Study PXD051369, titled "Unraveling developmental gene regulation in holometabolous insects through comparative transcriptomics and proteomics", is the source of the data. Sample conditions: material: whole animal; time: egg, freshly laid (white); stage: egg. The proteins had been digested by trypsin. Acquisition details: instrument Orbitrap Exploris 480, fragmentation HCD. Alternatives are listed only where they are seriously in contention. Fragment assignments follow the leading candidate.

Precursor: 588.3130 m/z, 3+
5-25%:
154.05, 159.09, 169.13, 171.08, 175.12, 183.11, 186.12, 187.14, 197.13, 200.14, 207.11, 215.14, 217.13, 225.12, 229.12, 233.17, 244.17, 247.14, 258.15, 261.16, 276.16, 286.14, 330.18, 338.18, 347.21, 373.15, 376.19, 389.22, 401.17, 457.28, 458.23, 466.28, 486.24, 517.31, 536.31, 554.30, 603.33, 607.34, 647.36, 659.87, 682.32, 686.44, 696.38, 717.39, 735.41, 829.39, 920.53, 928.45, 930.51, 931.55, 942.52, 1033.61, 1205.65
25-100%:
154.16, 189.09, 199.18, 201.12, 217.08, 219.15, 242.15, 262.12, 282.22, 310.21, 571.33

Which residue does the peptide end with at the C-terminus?
Lysine (K)

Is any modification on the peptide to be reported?
Yes, it carries carbamidomethylation on K9.

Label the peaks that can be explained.
y2 +EK	276.16
y4 +FL	536.31
y5 +A	607.34
y6 +Q	735.41
y7 +K[+57.0215]	920.53
y8 +I	1033.61
y8^2+	517.31
y10 +GD	1205.65
y10^2+	603.33
y11^2+ +L	659.87
y12^2+ +D	717.39
b2 +SE	217.08
y2-18	258.15
a2	189.09
internal DLG	286.14
internal DLGD	401.17

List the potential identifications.
SEIDLGDIK[+57.0215]QAFLEK (confidence 90%)

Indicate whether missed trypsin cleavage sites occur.
Missed cleavages: none.

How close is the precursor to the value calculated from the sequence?
The mass error is +1.3 ppm, as the calculated m/z is 588.3122.